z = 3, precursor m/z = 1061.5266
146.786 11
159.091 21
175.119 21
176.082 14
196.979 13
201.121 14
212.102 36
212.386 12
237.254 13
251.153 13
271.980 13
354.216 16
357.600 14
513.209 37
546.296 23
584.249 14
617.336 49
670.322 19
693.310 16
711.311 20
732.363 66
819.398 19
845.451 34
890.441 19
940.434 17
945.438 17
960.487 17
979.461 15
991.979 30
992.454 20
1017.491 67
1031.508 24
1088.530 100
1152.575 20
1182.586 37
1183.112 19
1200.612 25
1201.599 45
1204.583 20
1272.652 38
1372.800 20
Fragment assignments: y1 at 175.119 | y6 at 546.296 | y7 at 617.336 | y8 at 732.363 | y9 at 845.451 | y10 at 1017.491 | y11 at 1088.530 | y12 at 1201.599 | y13 at 1272.652 | y19 2+ at 991.979 | y24 2+ at 1182.586 | b8 at 819.398 | b13 at 1200.612 | int. PN at 212.102 | int. PNWD at 513.209 | int. PNWDA at 584.249 | int. PTPNWD at 711.311 | imm. W at 159.091
Possible peptides: {"ILSDTGMTPGGGIPTPNWDALAD[+57.0215]IDAGGGVTR": "tentative, 40%"}
Neutral mass: 3181.558 Da

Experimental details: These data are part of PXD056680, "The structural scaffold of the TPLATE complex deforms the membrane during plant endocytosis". Origin (species): Arabidopsis thaliana. Proteins were proteolysed with trypsin.